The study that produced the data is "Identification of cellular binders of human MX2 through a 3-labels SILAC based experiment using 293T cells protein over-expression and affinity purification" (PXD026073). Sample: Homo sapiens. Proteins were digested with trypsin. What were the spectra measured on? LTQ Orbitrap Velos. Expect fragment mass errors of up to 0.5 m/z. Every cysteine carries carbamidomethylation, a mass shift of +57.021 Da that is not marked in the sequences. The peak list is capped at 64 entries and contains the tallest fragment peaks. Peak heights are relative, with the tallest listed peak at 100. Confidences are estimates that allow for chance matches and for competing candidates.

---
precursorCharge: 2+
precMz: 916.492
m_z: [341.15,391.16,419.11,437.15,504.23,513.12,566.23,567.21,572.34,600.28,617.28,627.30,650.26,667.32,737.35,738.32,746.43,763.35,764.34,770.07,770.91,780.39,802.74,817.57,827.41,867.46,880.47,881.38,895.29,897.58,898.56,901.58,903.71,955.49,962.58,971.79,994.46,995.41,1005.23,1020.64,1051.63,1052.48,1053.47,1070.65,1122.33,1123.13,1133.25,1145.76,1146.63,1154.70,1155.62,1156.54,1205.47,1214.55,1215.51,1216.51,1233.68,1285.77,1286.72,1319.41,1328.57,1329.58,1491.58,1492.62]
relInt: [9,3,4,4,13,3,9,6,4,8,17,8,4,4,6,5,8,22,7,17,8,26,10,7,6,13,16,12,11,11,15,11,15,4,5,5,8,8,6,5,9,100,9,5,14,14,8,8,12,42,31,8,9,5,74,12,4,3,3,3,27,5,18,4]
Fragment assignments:
341.15	b3
504.23	b4
513.12	y4
600.28	b5-NH3
617.28	b5
627.30	y5
737.35	y12-H2O++
746.43	y12++
763.35	b6-NH3
764.34	b6-NH3 M+1
780.39	b6
802.74	y13++
827.41	y7
955.49	y8
1052.48	y9
1053.47	y9 M+1
1205.47	b10
1215.51	y10
1216.51	y10 M+1
1328.57	y11
1329.58	y11 M+1
1491.58	y12
1492.62	y12 M+1
Likeliest peptide: NLLYIYPQSLNFANR(+6.02)
Reliability: high, 99%
Also possible: none in contention
Chemical formula: C79[13C]6H128N22O23 | Calculated mass: 1830.9724 Da | Matched intensity: 51% | Cleavages seen: 9 of 14 | Source protein: Dedicator of cytokinesis protein 7 (DOCK7, Q96N67) | Protein positions: 562-576 | Residues the ladder does not order: N1-L2, S9-L10, F12-R15